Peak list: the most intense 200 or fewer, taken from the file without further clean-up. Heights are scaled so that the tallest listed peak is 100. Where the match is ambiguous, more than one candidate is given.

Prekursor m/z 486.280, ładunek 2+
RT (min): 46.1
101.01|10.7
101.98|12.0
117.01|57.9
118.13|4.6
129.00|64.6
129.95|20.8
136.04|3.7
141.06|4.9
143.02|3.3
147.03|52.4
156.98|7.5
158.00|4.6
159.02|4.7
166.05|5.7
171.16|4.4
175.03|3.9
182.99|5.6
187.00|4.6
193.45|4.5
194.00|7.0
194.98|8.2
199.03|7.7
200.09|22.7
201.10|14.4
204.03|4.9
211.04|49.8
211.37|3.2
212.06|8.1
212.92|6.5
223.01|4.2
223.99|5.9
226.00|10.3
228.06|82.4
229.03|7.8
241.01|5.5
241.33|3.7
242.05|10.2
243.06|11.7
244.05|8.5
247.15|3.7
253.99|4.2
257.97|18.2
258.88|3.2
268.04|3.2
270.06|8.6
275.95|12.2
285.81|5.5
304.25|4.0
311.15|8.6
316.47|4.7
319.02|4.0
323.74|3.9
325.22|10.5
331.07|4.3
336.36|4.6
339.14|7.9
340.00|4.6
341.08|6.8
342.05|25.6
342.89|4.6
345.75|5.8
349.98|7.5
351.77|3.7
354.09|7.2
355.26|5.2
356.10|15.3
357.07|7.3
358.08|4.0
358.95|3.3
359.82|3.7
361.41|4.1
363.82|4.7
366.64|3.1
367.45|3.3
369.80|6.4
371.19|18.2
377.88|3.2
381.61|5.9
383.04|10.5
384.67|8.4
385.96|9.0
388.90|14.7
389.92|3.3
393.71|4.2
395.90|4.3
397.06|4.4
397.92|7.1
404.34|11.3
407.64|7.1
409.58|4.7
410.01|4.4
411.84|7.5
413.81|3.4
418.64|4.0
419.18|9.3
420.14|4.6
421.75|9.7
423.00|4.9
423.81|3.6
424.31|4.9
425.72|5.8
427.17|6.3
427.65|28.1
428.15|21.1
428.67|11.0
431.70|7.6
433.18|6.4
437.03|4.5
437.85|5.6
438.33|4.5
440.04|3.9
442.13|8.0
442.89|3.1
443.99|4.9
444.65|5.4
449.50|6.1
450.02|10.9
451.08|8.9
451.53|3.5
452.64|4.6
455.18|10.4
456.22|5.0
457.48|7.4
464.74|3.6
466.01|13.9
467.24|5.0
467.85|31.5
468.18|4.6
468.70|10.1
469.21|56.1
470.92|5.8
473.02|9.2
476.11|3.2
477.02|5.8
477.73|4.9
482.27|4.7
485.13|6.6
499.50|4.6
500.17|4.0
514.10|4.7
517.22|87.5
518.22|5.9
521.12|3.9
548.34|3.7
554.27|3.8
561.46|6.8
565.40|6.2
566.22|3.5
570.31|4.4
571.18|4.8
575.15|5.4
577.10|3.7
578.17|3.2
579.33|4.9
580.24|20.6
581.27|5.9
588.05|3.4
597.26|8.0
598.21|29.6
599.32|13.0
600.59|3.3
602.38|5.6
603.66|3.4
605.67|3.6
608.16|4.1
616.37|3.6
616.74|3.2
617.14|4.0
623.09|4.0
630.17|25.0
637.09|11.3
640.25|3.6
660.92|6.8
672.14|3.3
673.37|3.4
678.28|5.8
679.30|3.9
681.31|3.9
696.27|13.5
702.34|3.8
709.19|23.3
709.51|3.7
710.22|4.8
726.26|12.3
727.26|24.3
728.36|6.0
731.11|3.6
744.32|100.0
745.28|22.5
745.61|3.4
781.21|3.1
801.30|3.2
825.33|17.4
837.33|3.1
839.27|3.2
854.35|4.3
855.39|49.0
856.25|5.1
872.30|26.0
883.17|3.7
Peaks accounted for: 147.03 (y1), 275.95 (y2), 517.22 (y4), 630.17 (y5), 744.32 (y6), 872.30 (y7), 228.06 (b2), 342.05 (b3), 455.18 (b4), 696.27 (b6), 825.33 (b7), 129.00 (y1-H2O), 257.97 (y2-H2O), 726.26 (y6-H2O), 727.26 (y6-NH3), 855.39 (y7-NH3), 211.04 (b2-NH3), 678.28 (b6-H2O), 200.09 (a2), 518.22 (y4 isotope), 728.36 (y6-NH3 isotope), 745.28 (y6 isotope), 856.25 (y7-NH3 isotope)
Peptide call: VQNIKLEQ [firm]
Modifications: none
Theoretical neutral mass: 970.5447 Da
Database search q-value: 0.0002
From protein: Probable extra-cytoplasmic solute receptor (H16_A0592, Q0KE31)
Organism: Cupriavidus necator
Order not shown by the fragments: K5-L6

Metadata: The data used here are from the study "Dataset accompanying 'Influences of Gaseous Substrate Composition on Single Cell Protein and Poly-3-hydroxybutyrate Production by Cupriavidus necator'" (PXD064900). Organism(s): Cupriavidus necator H16. Cupriavidus necator was grown in bioreactors on different H2:CO2 gas ratios (1:1, 3:1, 8:1) to study single cell protein and PHB production. Cell pellets were sampled on days 0, 1 and 7 for label-free proteomics to compare protein expression across gas ratios and time. Cell lysis and trypsin digestion by pressure cycling; nanoLC 240 min on Ultimate 3000 with Orbitrap Fusion Lumos, data-dependent OT-IT acquisition; label-free quantification in Proteome Discoverer. Sample conditions: strain: H16 (ATCC 17699); material: cell pellet; medium: defined minimal medium DSM 55 modified. Cleaved with trypsin. Instrument = Orbitrap Fusion Lumos. Expect fragment mass errors of up to 0.5 m/z.